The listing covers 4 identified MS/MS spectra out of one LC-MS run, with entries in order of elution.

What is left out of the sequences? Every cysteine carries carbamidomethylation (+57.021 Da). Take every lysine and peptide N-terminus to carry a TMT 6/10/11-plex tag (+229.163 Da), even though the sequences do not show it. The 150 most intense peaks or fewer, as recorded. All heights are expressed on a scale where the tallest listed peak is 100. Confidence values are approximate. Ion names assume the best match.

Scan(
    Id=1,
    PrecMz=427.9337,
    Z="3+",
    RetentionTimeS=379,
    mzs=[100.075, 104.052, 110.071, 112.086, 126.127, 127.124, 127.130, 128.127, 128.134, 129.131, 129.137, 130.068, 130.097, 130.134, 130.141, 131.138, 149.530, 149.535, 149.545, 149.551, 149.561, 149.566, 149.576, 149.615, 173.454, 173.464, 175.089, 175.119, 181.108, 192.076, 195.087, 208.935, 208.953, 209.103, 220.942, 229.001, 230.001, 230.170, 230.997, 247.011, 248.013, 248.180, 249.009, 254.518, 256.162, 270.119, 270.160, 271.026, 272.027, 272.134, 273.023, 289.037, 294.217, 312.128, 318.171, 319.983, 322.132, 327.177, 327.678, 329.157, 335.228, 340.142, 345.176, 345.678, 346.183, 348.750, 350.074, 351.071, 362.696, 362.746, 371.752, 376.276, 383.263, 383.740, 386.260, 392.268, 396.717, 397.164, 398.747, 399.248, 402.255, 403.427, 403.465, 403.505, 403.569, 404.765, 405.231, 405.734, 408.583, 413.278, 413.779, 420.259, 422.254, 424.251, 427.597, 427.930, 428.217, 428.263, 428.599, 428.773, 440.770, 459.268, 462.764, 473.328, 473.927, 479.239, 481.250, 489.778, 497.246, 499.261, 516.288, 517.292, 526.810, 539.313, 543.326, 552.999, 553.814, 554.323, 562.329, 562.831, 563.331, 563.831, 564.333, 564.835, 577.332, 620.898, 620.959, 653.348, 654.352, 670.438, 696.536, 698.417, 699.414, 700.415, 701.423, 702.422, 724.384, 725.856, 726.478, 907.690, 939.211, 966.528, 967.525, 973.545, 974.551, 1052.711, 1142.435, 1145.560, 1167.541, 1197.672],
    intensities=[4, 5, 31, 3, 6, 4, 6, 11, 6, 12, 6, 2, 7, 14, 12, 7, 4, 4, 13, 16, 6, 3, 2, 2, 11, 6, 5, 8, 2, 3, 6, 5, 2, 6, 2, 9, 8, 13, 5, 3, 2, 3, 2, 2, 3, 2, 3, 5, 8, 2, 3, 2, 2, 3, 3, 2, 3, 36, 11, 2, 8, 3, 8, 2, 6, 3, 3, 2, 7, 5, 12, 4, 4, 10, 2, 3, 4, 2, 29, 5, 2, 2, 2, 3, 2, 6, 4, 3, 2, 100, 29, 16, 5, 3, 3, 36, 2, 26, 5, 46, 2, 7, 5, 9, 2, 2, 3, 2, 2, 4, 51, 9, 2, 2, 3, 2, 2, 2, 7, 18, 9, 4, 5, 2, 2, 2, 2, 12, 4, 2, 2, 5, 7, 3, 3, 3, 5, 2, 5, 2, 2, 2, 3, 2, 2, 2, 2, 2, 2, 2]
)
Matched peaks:
  110.071 Imm-H
  112.086 Imm-R-NH3
  126.127 reporter
  127.124 reporter
  127.130 reporter
  128.127 reporter
  128.134 reporter
  129.131 reporter
  129.137 reporter
  130.134 reporter
  130.141 reporter
  131.138 reporter
  230.170 whole tag
  270.160 b3++
  376.276 y1
  396.717 b5-NH3++
  402.255 b2
  405.231 b5++
  405.734 b5++ isotope
  422.254 p-NH3+++
  427.930 p+++
  428.263 p+++ isotope
  428.599 p+++ 2nd isotope
  440.770 y5++
  473.328 y2
  539.313 b3
Call: ATHNRPK (prob. 90%)
Modified residues: only the fixed ones | Chemical formula: C50[13C]8H98N16[15N]2O14 | Protein match: Interferon-induced protein with tetratricopeptide repeats 5 (IFIT5, Q13325)

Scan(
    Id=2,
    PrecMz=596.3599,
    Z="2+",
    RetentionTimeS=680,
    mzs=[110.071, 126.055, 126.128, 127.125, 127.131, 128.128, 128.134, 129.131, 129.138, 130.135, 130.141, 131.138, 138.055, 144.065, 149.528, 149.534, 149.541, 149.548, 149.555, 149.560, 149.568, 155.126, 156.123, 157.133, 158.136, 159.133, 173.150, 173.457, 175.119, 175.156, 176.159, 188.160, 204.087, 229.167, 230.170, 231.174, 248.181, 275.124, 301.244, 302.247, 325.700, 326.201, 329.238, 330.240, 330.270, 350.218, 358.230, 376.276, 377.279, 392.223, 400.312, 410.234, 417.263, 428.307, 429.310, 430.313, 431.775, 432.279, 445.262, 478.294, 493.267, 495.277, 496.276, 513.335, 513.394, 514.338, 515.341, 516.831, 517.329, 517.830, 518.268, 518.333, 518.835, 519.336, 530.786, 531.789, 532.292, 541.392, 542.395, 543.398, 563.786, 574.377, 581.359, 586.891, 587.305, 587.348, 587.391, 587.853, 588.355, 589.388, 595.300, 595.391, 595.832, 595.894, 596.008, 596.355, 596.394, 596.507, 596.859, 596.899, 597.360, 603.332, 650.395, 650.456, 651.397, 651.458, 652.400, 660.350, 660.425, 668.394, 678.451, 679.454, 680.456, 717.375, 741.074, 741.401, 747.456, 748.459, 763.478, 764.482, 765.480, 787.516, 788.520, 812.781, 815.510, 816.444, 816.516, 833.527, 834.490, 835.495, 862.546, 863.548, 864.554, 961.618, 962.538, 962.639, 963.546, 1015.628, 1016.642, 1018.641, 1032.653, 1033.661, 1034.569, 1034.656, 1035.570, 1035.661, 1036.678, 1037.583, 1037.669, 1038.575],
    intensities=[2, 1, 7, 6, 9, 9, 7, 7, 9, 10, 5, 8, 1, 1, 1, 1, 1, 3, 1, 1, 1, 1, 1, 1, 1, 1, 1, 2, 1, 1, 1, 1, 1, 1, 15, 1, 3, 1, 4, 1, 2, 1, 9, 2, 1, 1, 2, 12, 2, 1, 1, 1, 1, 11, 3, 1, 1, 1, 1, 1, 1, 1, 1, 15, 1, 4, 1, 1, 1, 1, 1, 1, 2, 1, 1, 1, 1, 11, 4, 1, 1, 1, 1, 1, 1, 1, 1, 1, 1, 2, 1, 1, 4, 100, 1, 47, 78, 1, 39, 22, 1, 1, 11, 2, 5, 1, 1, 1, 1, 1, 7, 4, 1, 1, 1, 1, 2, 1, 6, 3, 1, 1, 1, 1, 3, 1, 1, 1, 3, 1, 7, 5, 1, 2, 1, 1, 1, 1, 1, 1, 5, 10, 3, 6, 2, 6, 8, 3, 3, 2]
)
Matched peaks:
  126.128 reporter
  127.125 reporter
  127.131 reporter
  128.128 reporter
  128.134 reporter
  129.131 reporter
  129.138 reporter
  130.135 reporter
  130.141 reporter
  131.138 reporter
  230.170 whole tag
  231.174 whole tag isotope
  358.230 b1
  376.276 y1
  377.279 y1 isotope
  417.263 a2
  445.262 b2
  532.292 b3
  589.388 y4
  596.355 p++
  596.859 p++ isotope
  597.360 p++ 2nd isotope
  603.332 b4
  660.350 b5
  660.425 y5
  717.375 b6
  747.456 y6
  748.459 y6 isotope
  816.444 b7
  834.490 y7
  835.495 y7 isotope
Call: QSSAGGVK (prob. 90%)
Modified residues: only the fixed ones | Chemical formula: C45[13C]8H92N12[15N]2O16

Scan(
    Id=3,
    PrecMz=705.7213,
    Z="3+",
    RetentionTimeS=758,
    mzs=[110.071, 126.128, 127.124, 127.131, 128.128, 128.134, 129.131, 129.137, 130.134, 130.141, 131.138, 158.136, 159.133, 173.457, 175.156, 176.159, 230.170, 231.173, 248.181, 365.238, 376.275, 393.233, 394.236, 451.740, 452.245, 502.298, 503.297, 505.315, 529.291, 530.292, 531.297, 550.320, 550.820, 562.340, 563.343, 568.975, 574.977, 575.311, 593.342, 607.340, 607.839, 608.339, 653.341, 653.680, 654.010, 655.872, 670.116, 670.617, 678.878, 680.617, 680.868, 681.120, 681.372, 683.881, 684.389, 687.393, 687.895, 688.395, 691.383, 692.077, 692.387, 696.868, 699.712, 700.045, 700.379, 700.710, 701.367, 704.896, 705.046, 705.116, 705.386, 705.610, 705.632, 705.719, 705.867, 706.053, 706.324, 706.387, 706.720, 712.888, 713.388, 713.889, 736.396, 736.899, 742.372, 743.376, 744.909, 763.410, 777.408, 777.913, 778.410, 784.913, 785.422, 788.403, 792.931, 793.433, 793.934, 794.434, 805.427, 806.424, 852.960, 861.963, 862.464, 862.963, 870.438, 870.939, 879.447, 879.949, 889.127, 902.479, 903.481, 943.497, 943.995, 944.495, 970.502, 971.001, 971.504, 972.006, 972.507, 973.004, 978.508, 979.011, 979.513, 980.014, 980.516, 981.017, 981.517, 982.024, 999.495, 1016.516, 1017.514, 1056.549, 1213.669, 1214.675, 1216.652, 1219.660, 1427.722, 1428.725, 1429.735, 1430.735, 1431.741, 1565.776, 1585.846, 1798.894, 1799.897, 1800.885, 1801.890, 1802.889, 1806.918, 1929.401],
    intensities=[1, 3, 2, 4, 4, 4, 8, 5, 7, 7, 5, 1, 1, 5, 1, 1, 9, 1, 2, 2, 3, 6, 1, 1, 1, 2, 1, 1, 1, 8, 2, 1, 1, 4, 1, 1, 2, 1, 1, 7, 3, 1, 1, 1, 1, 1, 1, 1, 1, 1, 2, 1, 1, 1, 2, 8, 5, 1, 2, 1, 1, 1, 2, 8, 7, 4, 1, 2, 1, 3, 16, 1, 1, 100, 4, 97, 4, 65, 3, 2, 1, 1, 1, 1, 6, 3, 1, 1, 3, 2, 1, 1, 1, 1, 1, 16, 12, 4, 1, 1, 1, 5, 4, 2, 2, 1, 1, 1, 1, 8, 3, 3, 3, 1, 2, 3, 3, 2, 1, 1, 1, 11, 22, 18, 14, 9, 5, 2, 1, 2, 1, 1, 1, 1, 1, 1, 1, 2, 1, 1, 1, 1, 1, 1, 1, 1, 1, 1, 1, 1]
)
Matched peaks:
  110.071 Imm-H
  126.128 reporter
  127.124 reporter
  127.131 reporter
  128.128 reporter
  128.134 reporter
  129.131 reporter
  129.137 reporter
  130.134 reporter
  130.141 reporter
  131.138 reporter
  230.170 whole tag
  231.173 whole tag isotope
  365.238 a1
  376.275 y1
  393.233 b1
  394.236 b1 isotope
  451.740 y6++
  452.245 y6++ isotope
  502.298 a2
  503.297 a2 isotope
  505.315 y2
  529.291 y10+++
  530.292 b2
  531.297 b2 isotope
  550.320 b5++
  550.820 b5++ isotope
  562.340 y3
  563.343 y3 isotope
  574.977 y11+++
  575.311 y11+++ isotope
  607.340 b6++
  607.839 b6++ isotope
  608.339 b6++ 2nd isotope
  655.872 b7++
  678.878 y8-NH3++
  684.389 internal-PDKN
  687.393 y8++
  687.895 y8++ isotope
  688.395 y8++ 2nd isotope
  691.383 y4
  692.387 y4 isotope
  699.712 p-H2O+++
  700.045 p-NH3+++
  700.379 p-NH3+++ isotope
  700.710 p-NH3+++ 2nd isotope
  705.719 p+++
  706.053 p+++ isotope
  706.387 p+++ 2nd isotope
  706.720 p+++ 3rd isotope
  712.888 b8++
  713.388 b8++ isotope
  713.889 b8++ 2nd isotope
  736.396 y9-NH3++
  736.899 y9-NH3++ isotope
  742.372 b4
  743.376 b4 isotope
  744.909 y9++
  777.408 b9++
  777.913 b9++ isotope
  778.410 b9++ 2nd isotope
  784.913 y10-NH3++
  788.403 y5-NH3
  793.433 y10++
  793.934 y10++ isotope
  794.434 y10++ 2nd isotope
  805.427 y5
  806.424 y5 isotope
  852.960 y11-H2O++
  861.963 y11++
  862.464 y11++ isotope
  862.963 y11++ 2nd isotope
  870.438 b11++
  870.939 b11++ isotope
  902.479 y6
  903.481 y6 isotope
  999.495 y7-NH3
  1016.516 y7
  1017.514 y7 isotope
  1213.669 b6
  1214.675 b6 isotope
  1585.846 y10
Call: YHPDKNPNEGEK (prob. 99%)
Modified residues: only the fixed ones | Chemical formula: C85[13C]12H150N21[15N]3O28 | Protein match: DnaJ homolog subfamily A member 1 (DNAJA1, P31689)

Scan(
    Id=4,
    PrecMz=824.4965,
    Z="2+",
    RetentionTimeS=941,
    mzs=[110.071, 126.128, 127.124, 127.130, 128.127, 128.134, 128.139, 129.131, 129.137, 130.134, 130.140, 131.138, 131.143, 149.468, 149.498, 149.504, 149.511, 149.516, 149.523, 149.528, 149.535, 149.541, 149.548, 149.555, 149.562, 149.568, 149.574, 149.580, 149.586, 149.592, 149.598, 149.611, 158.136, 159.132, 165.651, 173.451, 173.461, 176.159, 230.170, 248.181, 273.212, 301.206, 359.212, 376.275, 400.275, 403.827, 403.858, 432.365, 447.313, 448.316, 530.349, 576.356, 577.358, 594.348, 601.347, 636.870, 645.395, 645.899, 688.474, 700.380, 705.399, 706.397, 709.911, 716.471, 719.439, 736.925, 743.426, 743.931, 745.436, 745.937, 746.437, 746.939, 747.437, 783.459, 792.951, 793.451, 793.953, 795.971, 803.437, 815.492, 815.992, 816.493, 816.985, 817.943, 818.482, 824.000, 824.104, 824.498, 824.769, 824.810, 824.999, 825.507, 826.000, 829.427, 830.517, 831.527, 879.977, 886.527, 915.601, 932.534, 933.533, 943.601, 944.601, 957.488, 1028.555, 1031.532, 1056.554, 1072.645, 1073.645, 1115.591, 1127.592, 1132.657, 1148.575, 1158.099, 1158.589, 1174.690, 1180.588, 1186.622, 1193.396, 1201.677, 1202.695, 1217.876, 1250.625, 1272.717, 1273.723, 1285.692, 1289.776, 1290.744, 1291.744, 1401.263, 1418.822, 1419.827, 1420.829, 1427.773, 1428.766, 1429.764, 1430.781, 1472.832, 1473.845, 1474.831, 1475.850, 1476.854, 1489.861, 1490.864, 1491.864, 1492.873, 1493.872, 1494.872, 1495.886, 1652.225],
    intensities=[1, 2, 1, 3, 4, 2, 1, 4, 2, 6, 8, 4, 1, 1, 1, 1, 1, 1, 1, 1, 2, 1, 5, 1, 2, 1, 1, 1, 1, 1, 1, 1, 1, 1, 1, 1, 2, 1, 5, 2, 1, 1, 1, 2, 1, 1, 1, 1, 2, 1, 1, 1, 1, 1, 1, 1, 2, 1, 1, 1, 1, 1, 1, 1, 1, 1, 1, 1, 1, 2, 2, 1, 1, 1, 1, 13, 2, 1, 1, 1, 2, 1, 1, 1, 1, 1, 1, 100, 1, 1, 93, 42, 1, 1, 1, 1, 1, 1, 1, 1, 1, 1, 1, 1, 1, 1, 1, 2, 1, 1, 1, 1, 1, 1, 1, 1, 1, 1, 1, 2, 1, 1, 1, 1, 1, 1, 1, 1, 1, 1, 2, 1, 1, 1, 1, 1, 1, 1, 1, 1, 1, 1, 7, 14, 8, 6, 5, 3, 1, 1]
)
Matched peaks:
  126.128 reporter
  127.124 reporter
  127.130 reporter
  128.127 reporter
  128.134 reporter
  128.139 reporter
  129.131 reporter
  129.137 reporter
  130.134 reporter
  130.140 reporter
  131.138 reporter
  131.143 reporter
  230.170 whole tag
  359.212 b1
  376.275 y1
  447.313 y2
  448.316 y2 isotope
  576.356 y3
  577.358 y3 isotope
  601.347 b6++
  636.870 b7++
  645.395 y7++
  645.899 y7++ isotope
  688.474 a2
  705.399 y4
  706.397 y4 isotope
  716.471 b2
  815.492 p-H2O++
  815.992 p-NH3++
  816.493 p-NH3++ isotope
  818.482 y5
  824.498 p++
  824.999 p++ isotope
  825.507 p++ 2nd isotope
  830.517 b3
  831.527 b3 isotope
  915.601 a4
  932.534 y6
  933.533 y6 isotope
  943.601 b4
  944.601 b4 isotope
  1072.645 b5
  1073.645 b5 isotope
  1201.677 b6
  1272.717 b7
  1273.723 b7 isotope
  1289.776 y7
Call: EKNLEEAK (prob. 99%)
Modified residues: only the fixed ones | Chemical formula: C64[13C]12H129N14[15N]3O22 | Protein match: Asparagine--tRNA ligase, cytoplasmic (NARS1, O43776)

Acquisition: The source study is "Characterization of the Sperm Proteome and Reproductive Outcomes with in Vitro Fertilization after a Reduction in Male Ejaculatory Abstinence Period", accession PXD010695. Species: Homo sapiens. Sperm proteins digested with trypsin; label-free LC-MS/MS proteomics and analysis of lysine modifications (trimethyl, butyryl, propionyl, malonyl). Conditions of this sample: material: sperm from semen; clinical group: normal. Digestion was done with trypsin. Spectra were recorded on Orbitrap Fusion using HCD fragmentation.